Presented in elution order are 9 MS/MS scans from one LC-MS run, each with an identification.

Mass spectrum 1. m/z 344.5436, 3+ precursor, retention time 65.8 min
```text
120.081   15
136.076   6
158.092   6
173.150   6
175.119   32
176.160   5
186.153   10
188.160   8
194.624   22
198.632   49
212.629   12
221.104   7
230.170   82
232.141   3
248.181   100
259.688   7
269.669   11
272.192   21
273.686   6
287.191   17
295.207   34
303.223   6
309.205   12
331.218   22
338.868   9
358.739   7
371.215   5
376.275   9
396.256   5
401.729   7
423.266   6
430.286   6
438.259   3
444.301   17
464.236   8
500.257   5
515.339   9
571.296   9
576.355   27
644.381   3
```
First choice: (tmt)-TIAEGRR
Confidence in the match: very high, 98%
Next best: none
Mods: a TMT 6/10/11-plex tag on the N-terminus; Elemental formula: C40[13C]4H79N14[15N]O13; Share of listed intensity explained: 36%; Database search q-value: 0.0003; Protein: Signal recognition particle 19 kDa protein (SRP19, P09132); Species: Homo sapiens
Marked peaks: {"158.092": "y1-NH3", "175.119": "y1", "194.624": "y3++", "230.170": "tag ion", "303.223": "a1", "331.218": "b1", "338.868": "prec-NH3+++", "371.215": "y3-NH3", "444.301": "b2", "500.257": "y4-NH3", "515.339": "b3", "571.296": "y5-NH3", "644.381": "b4"}

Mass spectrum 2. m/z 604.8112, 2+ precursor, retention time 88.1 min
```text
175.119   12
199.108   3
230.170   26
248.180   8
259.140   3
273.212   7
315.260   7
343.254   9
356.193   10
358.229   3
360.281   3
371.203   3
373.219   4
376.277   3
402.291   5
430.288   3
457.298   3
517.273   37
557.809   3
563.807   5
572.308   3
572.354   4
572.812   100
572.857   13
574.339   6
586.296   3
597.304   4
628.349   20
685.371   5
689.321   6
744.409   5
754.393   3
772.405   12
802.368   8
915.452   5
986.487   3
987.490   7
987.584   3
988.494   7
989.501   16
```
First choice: (tmt)-LSM(ox)DGSPTR
Confidence in the match: very high, 99%
Next best: none
Mods: a TMT 6/10/11-plex tag on the N-terminus and oxidation on M3; Elemental formula: C46[13C]4H86N13[15N]O18S; Share of listed intensity explained: 68%; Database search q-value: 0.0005; Protein: Plasma kallikrein (KLKB1, P03952); Species: Homo sapiens
Marked peaks: {"175.119": "y1", "230.170": "tag ion", "259.140": "y5++", "315.260": "a1", "343.254": "b1", "356.193": "y3-NH3", "373.219": "y3", "402.291": "a2", "430.288": "b2", "517.273": "y5", "572.812": "prec-CH4SO++", "628.349": "b4-CH4SO", "685.371": "b5-CH4SO", "772.405": "b6-CH4SO", "802.368": "y8-CH4SO", "915.452": "b7-H2O"}

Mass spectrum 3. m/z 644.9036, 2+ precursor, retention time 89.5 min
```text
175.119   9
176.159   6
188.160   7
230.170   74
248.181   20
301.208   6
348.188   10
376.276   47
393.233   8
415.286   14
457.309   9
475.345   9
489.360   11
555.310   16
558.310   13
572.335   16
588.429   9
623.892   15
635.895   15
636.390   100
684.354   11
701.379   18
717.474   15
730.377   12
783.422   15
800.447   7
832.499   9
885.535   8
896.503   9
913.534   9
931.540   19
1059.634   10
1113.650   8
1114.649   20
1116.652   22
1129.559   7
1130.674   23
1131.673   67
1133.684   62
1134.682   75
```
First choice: (tmt)-ARDEVIK(tmt)
Confidence in the match: very high, 99%
Next best: none
Mods: a TMT 6/10/11-plex tag on the N-terminus and a TMT 6/10/11-plex tag on K7; Elemental formula: C51[13C]8H103N13[15N]2O16; Share of listed intensity explained: 48%; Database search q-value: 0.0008; Protein: Myosin-10 (MYH10, P35580); Species: Homo sapiens
Marked peaks: {"230.170": "tag ion", "301.208": "b1", "376.276": "y1", "457.309": "b2", "489.360": "y2", "555.310": "b3-NH3", "572.335": "b3", "588.429": "y3", "635.895": "prec-H2O++", "636.390": "prec-NH3++", "684.354": "b4-NH3", "701.379": "b4", "717.474": "y4", "783.422": "b5-NH3", "800.447": "b5", "832.499": "y5", "885.535": "a6", "896.503": "b6-NH3", "913.534": "b6"}

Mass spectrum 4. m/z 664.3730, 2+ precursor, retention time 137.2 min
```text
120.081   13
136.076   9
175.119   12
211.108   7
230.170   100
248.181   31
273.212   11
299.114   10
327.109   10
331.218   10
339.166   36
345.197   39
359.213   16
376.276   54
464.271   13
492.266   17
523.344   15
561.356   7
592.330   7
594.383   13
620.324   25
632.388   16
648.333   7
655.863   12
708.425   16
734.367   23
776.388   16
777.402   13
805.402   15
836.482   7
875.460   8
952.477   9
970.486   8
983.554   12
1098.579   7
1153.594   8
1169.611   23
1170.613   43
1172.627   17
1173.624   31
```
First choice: (tmt)-DFQNAFK(tmt)
Confidence in the match: very high, 99%
Next best: none
Mods: a TMT 6/10/11-plex tag on the N-terminus and a TMT 6/10/11-plex tag on K7; Elemental formula: C56[13C]8H96N12[15N]2O16; Share of listed intensity explained: 52%; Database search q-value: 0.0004
Marked peaks: {"120.081": "immonium F", "230.170": "tag ion", "345.197": "b1", "376.276": "y1", "464.271": "a2", "492.266": "b2", "523.344": "y2", "592.330": "a3", "594.383": "y3", "620.324": "b3", "655.863": "prec-NH3++", "708.425": "y4", "734.367": "b4", "805.402": "b5", "836.482": "y5", "952.477": "b6", "983.554": "y6"}

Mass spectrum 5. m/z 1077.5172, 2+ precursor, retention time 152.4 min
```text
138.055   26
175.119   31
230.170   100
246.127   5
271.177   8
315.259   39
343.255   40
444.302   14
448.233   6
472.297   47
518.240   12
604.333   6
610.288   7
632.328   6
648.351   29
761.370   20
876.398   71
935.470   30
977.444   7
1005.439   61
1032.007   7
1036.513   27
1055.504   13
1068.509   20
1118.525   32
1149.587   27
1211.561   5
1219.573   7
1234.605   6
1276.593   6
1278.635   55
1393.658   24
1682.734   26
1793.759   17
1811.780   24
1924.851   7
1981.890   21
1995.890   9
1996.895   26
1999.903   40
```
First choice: (tmt)-LEC(cam)EDELTGTEISC(cam)LR
Confidence in the match: very high, 99%
Next best: none
Mods: a TMT 6/10/11-plex tag on the N-terminus, carbamidomethylation on C3 and carbamidomethylation on C14; Elemental formula: C85[13C]4H149N22[15N]O34S2; Share of listed intensity explained: 82%; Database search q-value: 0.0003; Protein: Guanylate cyclase soluble subunit beta-1 (GUCY1B1, Q02153); Species: Homo sapiens
Marked peaks: {"175.119": "y1", "230.170": "tag ion", "271.177": "y2-NH3", "315.259": "a1", "343.255": "b1", "444.302": "a2", "448.233": "y3", "472.297": "b2", "518.240": "y4-NH3", "604.333": "a3", "632.328": "b3", "648.351": "y5", "761.370": "b4", "876.398": "b5", "935.470": "y8", "977.444": "a6", "1005.439": "b6", "1036.513": "y9", "1068.509": "prec-H2O++", "1118.525": "b7", "1149.587": "y10", "1219.573": "b8", "1276.593": "b9", "1278.635": "y11", "1393.658": "y12", "1682.734": "y14", "1793.759": "y15-H2O", "1811.780": "y15"}

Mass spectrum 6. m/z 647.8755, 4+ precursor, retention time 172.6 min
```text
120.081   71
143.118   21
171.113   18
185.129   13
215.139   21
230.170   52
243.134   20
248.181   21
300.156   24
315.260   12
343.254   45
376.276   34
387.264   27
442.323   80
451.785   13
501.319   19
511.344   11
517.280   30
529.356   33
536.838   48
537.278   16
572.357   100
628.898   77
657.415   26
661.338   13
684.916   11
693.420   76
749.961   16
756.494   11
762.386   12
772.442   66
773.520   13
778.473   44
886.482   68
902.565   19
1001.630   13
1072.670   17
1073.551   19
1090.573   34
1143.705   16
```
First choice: (tmt)-LVSQDNFGLELAAVEAAVRK(tmt)
Confidence in the match: very high, 99%
Next best: none
Mods: a TMT 6/10/11-plex tag on the N-terminus and a TMT 6/10/11-plex tag on K20; Elemental formula: C110[13C]8H196N28[15N]2O34; Share of listed intensity explained: 92%; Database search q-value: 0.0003; Protein: Spectrin beta chain, non-erythrocytic 2 (SPTBN2, O15020); Species: Homo sapiens
Marked peaks: {"120.081": "immonium F", "143.118": "GL-CO internal", "171.113": "GL internal", "185.129": "LA internal", "215.139": "LE-CO internal", "230.170": "tag ion", "243.134": "LE internal", "300.156": "GLE internal", "315.260": "a1", "343.254": "b1", "376.276": "y1", "387.264": "y5++", "442.323": "b2", "451.785": "y6++", "501.319": "y7++", "511.344": "b3-H2O", "529.356": "b3", "536.838": "y8++", "572.357": "y9++", "628.898": "y10++", "657.415": "b4", "693.420": "y11++", "749.961": "y12++", "756.494": "y5-NH3", "772.442": "b5", "773.520": "y5", "778.473": "y13++", "886.482": "b6", "902.565": "y6", "1001.630": "y7", "1072.670": "y8", "1073.551": "b8-NH3", "1090.573": "b8", "1143.705": "y9"}

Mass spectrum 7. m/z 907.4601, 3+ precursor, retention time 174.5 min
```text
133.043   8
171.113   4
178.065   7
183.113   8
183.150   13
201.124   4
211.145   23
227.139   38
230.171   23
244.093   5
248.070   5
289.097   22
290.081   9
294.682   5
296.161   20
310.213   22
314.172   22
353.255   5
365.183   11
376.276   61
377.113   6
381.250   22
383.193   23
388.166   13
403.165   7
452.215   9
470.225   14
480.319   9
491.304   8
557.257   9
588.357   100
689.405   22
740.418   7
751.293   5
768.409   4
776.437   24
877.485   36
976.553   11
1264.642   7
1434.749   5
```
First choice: (ac)-AISSSSC(cam)ELPLVAVC(cam)QVTSTPDK(tmt)
Confidence in the match: very high, 99%
Next best: none
Mods: acetylation on the N-terminus, carbamidomethylation on C7, carbamidomethylation on C15 and a TMT 6/10/11-plex tag on K23; Elemental formula: C112[13C]4H195N28[15N]O41S2; Share of listed intensity explained: 92%; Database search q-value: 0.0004; Protein: Deaminated glutathione amidase (NIT1, Q86X76); Species: Homo sapiens
Marked peaks: {"133.043": "immonium C(cam)", "171.113": "VA internal", "183.113": "IS-H2O internal", "183.150": "LP-CO internal", "201.124": "IS internal", "211.145": "LP internal", "227.139": "b2", "230.171": "tag ion", "248.070": "SC(cam) internal", "289.097": "C(cam)Q internal", "290.081": "C(cam)E internal", "294.682": "y3++", "296.161": "b3-H2O", "310.213": "PLV internal", "314.172": "b3", "376.276": "y1", "377.113": "SC(cam)E internal", "381.250": "PLVA internal", "383.193": "b4-H2O", "388.166": "VC(cam)Q internal", "403.165": "C(cam)EL internal", "470.225": "b5-H2O", "480.319": "PLVAV internal", "491.304": "y2", "557.257": "b6-H2O", "588.357": "y3", "689.405": "y4", "776.437": "y5", "877.485": "y6", "976.553": "y7", "1264.642": "y9", "1434.749": "y11"}

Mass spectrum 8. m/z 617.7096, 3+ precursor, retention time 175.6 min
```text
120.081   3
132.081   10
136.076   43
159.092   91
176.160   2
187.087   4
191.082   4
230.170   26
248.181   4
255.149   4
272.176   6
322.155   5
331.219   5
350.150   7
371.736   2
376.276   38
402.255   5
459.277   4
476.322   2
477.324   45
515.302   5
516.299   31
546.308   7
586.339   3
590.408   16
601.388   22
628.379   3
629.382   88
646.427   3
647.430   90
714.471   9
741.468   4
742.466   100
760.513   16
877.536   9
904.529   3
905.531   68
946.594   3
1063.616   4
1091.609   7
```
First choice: (tmt)-TAGGLIYWIGLTK(tmt)
Confidence in the match: very high, 99%
Next best: none
Mods: a TMT 6/10/11-plex tag on the N-terminus and a TMT 6/10/11-plex tag on K13; Elemental formula: C83[13C]8H145N17[15N]2O21; Share of listed intensity explained: 91%; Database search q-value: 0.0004; Protein: C-type lectin domain family 4 member K (CD207, Q9UJ71); Species: Homo sapiens
Marked peaks: {"136.076": "immonium Y", "159.092": "immonium W", "230.170": "tag ion", "322.155": "YW-CO internal", "331.219": "b1", "350.150": "YW internal", "376.276": "y1", "402.255": "b2", "459.277": "b3", "477.324": "y2", "516.299": "b4", "590.408": "y3", "601.388": "a5", "629.382": "b5", "647.430": "y4", "714.471": "a6", "742.466": "b6", "760.513": "y5", "877.536": "a7", "905.531": "b7", "946.594": "y6", "1063.616": "a8", "1091.609": "b8"}

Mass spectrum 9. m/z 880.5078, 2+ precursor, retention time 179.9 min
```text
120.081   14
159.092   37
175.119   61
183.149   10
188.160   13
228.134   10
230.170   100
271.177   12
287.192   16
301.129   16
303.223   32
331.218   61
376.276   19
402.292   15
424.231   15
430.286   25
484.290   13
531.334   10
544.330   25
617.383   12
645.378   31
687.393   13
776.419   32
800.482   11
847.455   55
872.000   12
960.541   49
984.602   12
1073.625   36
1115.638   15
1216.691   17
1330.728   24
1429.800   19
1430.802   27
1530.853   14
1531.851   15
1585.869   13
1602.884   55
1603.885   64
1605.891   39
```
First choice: (tmt)-TVNTMALLWNVLR
Confidence in the match: very high, 99%
Next best: none
Mods: a TMT 6/10/11-plex tag on the N-terminus; Elemental formula: C77[13C]4H135N20[15N]O20S; Share of listed intensity explained: 71%; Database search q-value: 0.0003; Protein: Protein DOP1B (DOP1B, Q9Y3R5); Species: Homo sapiens
Marked peaks: {"159.092": "immonium W", "175.119": "y1", "230.170": "tag ion", "271.177": "y2-NH3", "301.129": "WN internal", "303.223": "a1", "331.218": "b1", "402.292": "a2", "430.286": "b2", "484.290": "y4-NH3", "544.330": "b3", "617.383": "a4", "645.378": "b4", "687.393": "y5", "776.419": "b5", "800.482": "y6", "847.455": "b6", "872.000": "prec-NH3++", "960.541": "b7", "984.602": "y8", "1073.625": "b8", "1115.638": "y9", "1216.691": "y10", "1330.728": "y11", "1429.800": "y12", "1430.802": "y12 iso1"}

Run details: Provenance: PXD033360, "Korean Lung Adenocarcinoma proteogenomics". Biological source: Homo sapiens. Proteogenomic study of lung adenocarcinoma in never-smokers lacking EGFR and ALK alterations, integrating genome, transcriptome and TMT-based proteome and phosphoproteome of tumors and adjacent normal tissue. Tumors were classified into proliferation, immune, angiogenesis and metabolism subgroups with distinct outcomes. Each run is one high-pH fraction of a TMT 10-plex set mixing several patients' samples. Sample details: material: lung tissue; clinical group: never-smoker lung adenocarcinoma without EGFR or ALK alteration; extract: tryptic peptides, high-pH reversed-phase fraction, global proteome; fraction: 8. The digest was prepared with trypsin. Setup: Q Exactive, HCD.